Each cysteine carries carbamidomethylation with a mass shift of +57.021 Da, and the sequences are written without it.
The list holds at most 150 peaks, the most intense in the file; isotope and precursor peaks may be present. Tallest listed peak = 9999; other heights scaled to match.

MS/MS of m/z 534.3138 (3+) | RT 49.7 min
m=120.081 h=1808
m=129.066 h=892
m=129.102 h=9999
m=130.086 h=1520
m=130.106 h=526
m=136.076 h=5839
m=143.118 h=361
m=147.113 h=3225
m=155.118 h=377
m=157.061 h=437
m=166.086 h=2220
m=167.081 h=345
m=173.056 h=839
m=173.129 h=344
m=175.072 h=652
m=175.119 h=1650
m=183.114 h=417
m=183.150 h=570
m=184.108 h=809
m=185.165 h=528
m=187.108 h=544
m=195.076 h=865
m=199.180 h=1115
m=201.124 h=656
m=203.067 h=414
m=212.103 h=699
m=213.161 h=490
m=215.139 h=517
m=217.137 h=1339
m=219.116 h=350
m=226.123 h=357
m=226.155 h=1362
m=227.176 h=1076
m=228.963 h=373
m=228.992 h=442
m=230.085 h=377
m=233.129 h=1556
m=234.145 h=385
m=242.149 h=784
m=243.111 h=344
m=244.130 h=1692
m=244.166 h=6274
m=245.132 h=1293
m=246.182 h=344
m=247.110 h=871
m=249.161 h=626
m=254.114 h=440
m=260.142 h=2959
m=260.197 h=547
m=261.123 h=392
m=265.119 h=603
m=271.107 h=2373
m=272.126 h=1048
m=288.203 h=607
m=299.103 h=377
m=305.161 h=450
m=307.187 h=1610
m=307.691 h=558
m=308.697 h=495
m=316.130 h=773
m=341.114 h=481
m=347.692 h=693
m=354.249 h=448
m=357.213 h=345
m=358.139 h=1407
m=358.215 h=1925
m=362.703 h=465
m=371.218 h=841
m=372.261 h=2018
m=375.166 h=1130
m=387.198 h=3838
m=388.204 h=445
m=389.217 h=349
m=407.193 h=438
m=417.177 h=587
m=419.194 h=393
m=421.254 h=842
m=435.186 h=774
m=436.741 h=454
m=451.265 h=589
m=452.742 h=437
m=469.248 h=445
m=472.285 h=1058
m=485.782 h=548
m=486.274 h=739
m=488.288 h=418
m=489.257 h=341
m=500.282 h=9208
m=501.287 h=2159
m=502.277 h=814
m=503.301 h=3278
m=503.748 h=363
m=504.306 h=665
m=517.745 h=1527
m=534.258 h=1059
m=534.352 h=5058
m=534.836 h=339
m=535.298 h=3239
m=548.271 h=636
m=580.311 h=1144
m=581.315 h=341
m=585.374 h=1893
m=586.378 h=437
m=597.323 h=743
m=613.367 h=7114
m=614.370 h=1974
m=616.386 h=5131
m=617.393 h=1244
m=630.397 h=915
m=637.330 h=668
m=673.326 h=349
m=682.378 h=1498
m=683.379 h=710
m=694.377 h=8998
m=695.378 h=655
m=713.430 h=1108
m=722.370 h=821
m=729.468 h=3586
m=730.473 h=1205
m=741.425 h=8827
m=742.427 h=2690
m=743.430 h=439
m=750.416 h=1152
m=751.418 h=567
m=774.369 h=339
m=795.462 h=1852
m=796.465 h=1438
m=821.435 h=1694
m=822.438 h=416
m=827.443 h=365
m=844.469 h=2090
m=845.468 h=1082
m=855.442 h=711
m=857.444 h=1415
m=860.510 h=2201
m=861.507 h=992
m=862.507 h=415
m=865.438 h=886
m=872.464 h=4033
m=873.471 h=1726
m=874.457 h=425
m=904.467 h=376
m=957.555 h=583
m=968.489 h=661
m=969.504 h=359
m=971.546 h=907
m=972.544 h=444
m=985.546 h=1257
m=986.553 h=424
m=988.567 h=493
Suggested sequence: RTEILQMLLMKPK [99%]
Elemental formula: C71H129N19O18S2; Precursor mass error: -0.5 ppm; Matched intensity: 56%; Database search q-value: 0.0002
Ions assigned: [(129.102, "y1-H2O"), (130.086, "y1-NH3"), (130.106, "y1-H2O 13C"), (147.113, "y1"), (199.180, "int. IL-CO"), (217.137, "int. ML-CO"), (226.155, "y2-H2O"), (227.176, "int. IL"), (242.149, "int. LQ"), (244.166, "y2"), (245.132, "int. ML"), (260.142, "int. MK"), (307.187, "b5++"), (307.691, "b5++ 13C"), (354.249, "y3-H2O"), (358.215, "int. MLL"), (362.703, "b6-NH3++"), (371.218, "b6++"), (372.261, "y3"), (387.198, "b3"), (388.204, "b3 13C"), (436.741, "b7++"), (472.285, "a4"), (486.274, "y4-NH3"), (489.257, "int. MLLM"), (500.282, "b4"), (501.287, "b4 13C"), (503.301, "y4"), (504.306, "y4 13C"), (585.374, "a5"), (586.378, "a5 13C"), (613.367, "b5"), (614.370, "b5 13C"), (616.386, "y5"), (617.393, "y5 13C"), (713.430, "a6"), (729.468, "y6"), (730.473, "y6 13C"), (741.425, "b6"), (742.427, "b6 13C"), (743.430, "b6 13C2"), (844.469, "a7"), (845.468, "a7 13C"), (855.442, "b7-NH3"), (860.510, "y7"), (861.507, "y7 13C"), (862.507, "y7 13C2"), (872.464, "b7"), (873.471, "b7 13C"), (957.555, "a8"), (971.546, "y8-NH3"), (972.544, "y8-NH3 13C"), (985.546, "b8"), (986.553, "b8 13C"), (988.567, "y8")]

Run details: Sample details: organism: Metallosphaera javensis and Candidatus Micrarchaeota ARM-1; material: whole cells; treatment: co-culture with symbiont ARM-1. Digest: trypsin. Which instrument and fragmentation? Orbitrap Exploris 480 and HCD.